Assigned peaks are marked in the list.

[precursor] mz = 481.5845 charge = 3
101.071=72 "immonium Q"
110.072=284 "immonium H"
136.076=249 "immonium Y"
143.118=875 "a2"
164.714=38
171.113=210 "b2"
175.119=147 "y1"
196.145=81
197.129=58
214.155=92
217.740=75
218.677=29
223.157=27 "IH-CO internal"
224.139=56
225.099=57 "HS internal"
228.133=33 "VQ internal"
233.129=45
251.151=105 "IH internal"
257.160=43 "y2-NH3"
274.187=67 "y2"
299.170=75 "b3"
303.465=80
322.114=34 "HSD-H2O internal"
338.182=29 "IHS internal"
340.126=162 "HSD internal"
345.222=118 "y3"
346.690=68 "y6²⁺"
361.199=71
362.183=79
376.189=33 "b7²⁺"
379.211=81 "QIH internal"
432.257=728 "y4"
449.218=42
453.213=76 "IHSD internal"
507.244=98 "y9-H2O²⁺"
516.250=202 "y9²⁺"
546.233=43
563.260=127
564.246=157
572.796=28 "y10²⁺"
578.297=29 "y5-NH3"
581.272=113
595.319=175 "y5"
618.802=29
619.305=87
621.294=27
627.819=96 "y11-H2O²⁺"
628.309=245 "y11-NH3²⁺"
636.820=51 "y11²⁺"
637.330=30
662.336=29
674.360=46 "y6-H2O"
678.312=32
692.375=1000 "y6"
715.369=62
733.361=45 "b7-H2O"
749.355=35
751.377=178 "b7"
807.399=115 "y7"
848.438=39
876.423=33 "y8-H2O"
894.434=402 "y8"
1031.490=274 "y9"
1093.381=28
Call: AVQIHSDPYSAVR, 0.99
PTMs: none
Elemental formula: C63H99N19O20
Calculated mass: 1441.7314 Da
Protein match: UDP-glucose 6-dehydrogenase (sgl, O02373)
Residues whose order the peaks leave open: A1-V2

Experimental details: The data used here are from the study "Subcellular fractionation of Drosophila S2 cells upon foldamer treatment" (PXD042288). Source species: Drosophila melanogaster. The sample: material: cultured cells; medium: Schneider's Drosophila medium; time: 48 h. Peptides were produced with trypsin as the protease. Instrument: Q Exactive HF (fragmentation by HCD).